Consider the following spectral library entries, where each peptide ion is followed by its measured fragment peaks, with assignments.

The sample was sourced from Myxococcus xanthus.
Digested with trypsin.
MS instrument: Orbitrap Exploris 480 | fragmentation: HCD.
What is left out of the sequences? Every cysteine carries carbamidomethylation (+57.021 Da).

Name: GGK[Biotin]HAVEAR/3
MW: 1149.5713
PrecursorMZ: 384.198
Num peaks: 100
254.113 68
260.646 53
261.143 65
261.652 103
262.627 57
266.125 36
267.107 77
272.131 38
275.134 47
280.641 81
281.134 89
287.651 45
289.163 72
289.647 875
295.104 45
296.657 77
299.681 66
303.644 627 b(4)^2+
305.172 48
306.160 72
308.839 45
310.158 552
310.654 100
312.177 36
325.166 615
327.162 62
331.687 36
333.176 77
334.190 53
339.163 297 b(5)^2+
341.685 422 y(6)^2+
346.186 109 y(7)^3+
349.233 45
353.513 42
354.685 84
357.187 92 y(3)-H2O
362.189 73
365.191 429 y(8)^3+
367.244 65
368.229 49
373.522 46
374.696 305
375.198 999 y(3)
377.198 46
378.192 157 p-H2O^3+
386.177 66
388.698 78 b(6)^2+
395.206 40
401.178 66
403.205 418
414.169 36
419.729 36
424.148 58
424.235 40
425.254 68
434.227 91
439.216 64
451.215 86 b(3)-H2O
453.221 39 b(7)^2+
453.739 37
454.243 59
457.242 39 y(4)-NH3
462.754 548
469.222 232 b(3)
474.267 803 y(4)
483.755 177
492.236 53
493.261 43
498.279 50
503.758 50
507.217 104
516.287 264
517.300 74
518.773 174 y(7)^2+
521.296 57
522.304 142
524.244 92
531.260 40
545.304 843 y(5)
547.290 91
548.282 63
549.780 36
552.311 71
554.310 182
555.279 43
578.288 114 a(4)
593.305 132
598.356 42
606.281 235 b(4)
611.317 130
619.320 58
620.302 117 internal GK[Biotin]HA
629.371 73
637.330 159
638.332 233
653.322 57
677.318 180 b(5)
682.364 173 y(6)
708.372 40
758.413 45
ID confidence: 0.90

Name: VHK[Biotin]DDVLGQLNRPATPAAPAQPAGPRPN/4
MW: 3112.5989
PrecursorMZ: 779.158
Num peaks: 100
251.068 161
269.161 33
284.187 18
297.156 354 internal PAQ
346.180 20 y(7)-NH3^2+
354.693 277 y(7)^2+
368.191 29 internal APAQ
408.226 14 internal PAAPA
409.718 81
418.722 22 y(8)^2+
483.268 56 y(4)
494.253 83 y(10)-NH3^2+
502.767 197 y(10)^2+
505.266 19
536.284 21 internal PAAPAQ
538.286 33 y(11)^2+
540.289 121 y(5)
578.283 16
578.783 17
579.288 20
590.308 16
591.307 46 b(3)
609.803 27 b(9)^2+
611.327 77 y(6)
616.339 20
622.332 16 y(13)^2+
650.662 14
658.880 16
665.372 19
666.346 23 b(10)^2+
666.839 14
687.377 19
691.356 85 y(7)-NH3
693.694 27
694.362 15 y(21)^3+
706.336 22 b(4)
708.379 999 y(7)
723.364 20 b(11)^2+
731.391 44
736.385 19 b(19)^3+
736.722 31 b(19)^3+ isotope
754.394 14 y(27)^4+
755.075 16
757.357 29
761.396 32
769.891 14
770.389 18
772.750 120
801.405 30 b(12)^2+
801.921 27
819.413 49 y(8)-NH3
821.346 31
823.947 14
835.437 29
836.438 105 y(8)
859.957 18
874.448 22
885.456 55 b(14)^2+
890.451 14 y(9)-NH3
891.980 17 y(18)^2+
892.486 40
907.473 51 y(9)
913.971 29
917.442 16
918.451 21
920.433 67 b(6)
922.471 20
926.981 119 b(15)-H2O^2+
935.984 238 b(15)^2+
939.438 14
961.020 15
974.964 17
985.507 16
987.504 27 y(10)-NH3
989.520 29
1004.527 154 y(10)
1011.514 20 b(17)-NH3^2+
1017.509 20
1018.504 20
1019.504 26
1020.033 204 b(17)^2+
1033.523 57 b(7)
1040.055 25
1041.555 87
1046.543 24 b(18)-H2O^2+
1047.041 54 b(18)-NH3^2+
1055.552 647 b(18)^2+
1075.569 21 y(11)
1077.583 32
1090.536 18 b(8)
1139.599 86 b(20)^2+
1148.605 20
1190.669 28
1203.621 85 b(21)^2+
1218.605 17 b(9)
1219.602 17 b(9) isotope
1331.690 14 b(10)
1519.792 14
1601.816 16 b(12)
1873.948 16
ID confidence: 0.90

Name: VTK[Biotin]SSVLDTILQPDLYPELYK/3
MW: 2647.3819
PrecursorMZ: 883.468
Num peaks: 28
312.157 88
471.259 86 b(7)^2+
528.784 86 b(8)^2+
555.291 96 b(3)
557.292 75
569.297 91 y(9)^2+
569.802 167
570.299 306 b(9)-H2O^2+
579.299 261 b(9)^2+
624.323 105 b(4)-H2O
626.834 133 b(10)-H2O^2+
627.336 158 b(10)-NH3^2+
649.353 328 y(5)
737.451 60
810.417 115 b(6)-H2O
812.425 129 y(6)
828.429 187 b(6)
925.507 95 y(7)
1137.586 999 y(9)
1139.571 371 b(9)-H2O
1140.591 220
1157.584 132 b(9)
1158.566 94
1248.628 147 y(10)-NH3
1266.655 88 y(20)-NH3^2+
1333.684 85
1378.737 158 y(11)
1379.712 90
ID confidence: 0.90

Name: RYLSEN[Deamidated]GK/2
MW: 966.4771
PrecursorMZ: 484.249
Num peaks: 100
251.151 67
256.127 39
257.125 47
272.169 42
273.157 44
283.140 50
284.127 34
300.155 85
301.153 69 y(3)-H2O
303.176 31
306.156 131
307.683 52
310.159 47
319.164 250 y(3)
320.172 108 b(2)
331.222 39
354.177 182
355.172 32
361.688 111
362.705 80
397.206 66
399.731 106
405.260 49 a(3)
415.720 85
426.220 44
426.737 51
427.236 70
427.726 33
430.197 31 y(4)-H2O
431.255 48
432.203 42
433.255 99 b(3)
434.200 40
440.239 113
461.735 39
466.239 73
466.730 96
474.731 71
475.242 661 p-H2O^2+
478.231 36
478.556 33
505.280 32
505.779 34
517.225 36 y(5)-H2O
517.314 35
520.285 109 b(4)
527.275 68
535.246 163 y(5)
535.339 40
562.315 42
601.294 59
604.328 65
608.299 69
614.363 590
618.328 36
621.337 117 a(5)
625.325 79
645.309 54
645.798 40
648.329 37 y(6)
649.332 316 b(5)
661.388 35
664.303 81
666.294 79
667.324 150
668.338 36
673.356 60
681.349 42
692.371 95
697.378 40
705.337 37
707.355 44
722.366 135
725.381 183
732.361 32
733.379 39
734.372 32
742.422 336
746.340 35 b(6)-H2O
747.330 54 b(6)-NH3
763.376 50
764.180 46
764.357 999 b(6)
767.364 65
768.414 43
777.381 36
793.389 108 a(7)
796.328 119
803.377 46 b(7)-H2O
811.386 61 y(7)
820.402 48
821.381 296 b(7)
830.436 133
838.416 63
839.394 131
840.387 34
852.347 50
853.338 293
869.467 33
870.476 63
ID confidence: 0.90